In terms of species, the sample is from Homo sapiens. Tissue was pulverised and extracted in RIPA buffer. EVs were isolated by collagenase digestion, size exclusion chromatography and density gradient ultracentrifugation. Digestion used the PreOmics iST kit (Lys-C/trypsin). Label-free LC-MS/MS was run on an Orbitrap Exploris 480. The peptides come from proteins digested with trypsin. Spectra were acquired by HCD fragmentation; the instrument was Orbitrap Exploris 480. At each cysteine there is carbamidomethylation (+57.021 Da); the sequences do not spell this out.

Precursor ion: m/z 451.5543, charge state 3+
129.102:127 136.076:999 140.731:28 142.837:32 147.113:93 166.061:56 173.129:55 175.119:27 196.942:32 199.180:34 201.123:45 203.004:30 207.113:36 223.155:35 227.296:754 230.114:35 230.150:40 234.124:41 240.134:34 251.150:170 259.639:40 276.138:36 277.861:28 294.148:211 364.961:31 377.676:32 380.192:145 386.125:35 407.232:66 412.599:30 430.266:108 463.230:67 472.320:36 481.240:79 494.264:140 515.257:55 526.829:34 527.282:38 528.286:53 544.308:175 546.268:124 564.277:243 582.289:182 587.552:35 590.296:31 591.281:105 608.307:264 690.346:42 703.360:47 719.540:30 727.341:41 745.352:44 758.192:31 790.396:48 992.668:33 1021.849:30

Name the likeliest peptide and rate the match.
IHETTYNSIM(+15.99)K (0.99)

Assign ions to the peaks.
y1-H2O: 129.10
imm(Y): 136.08
y1: 147.11
int. SI-CO: 173.13
int. SI: 201.12
a2: 223.16
y2-CH4SO: 230.15
b2: 251.15
y2-H2O: 276.14
y2: 294.15
y6-NH3++: 377.68
b3: 380.19
y3: 407.23
y4-CH4SO: 430.27
b4-H2O: 463.23
b4: 481.24
y4: 494.26
y5-CH4SO: 544.31
b5-H2O: 564.28
b5: 582.29
y5-H2O: 590.30
y5-NH3: 591.28
y5: 608.31
b6-H2O: 727.34
b6: 745.35

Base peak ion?
That peak, m/z 136.076, is imm(Y): the immonium ion of tyrosine.

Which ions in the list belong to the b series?
b2, b3, b4, b5 and b6.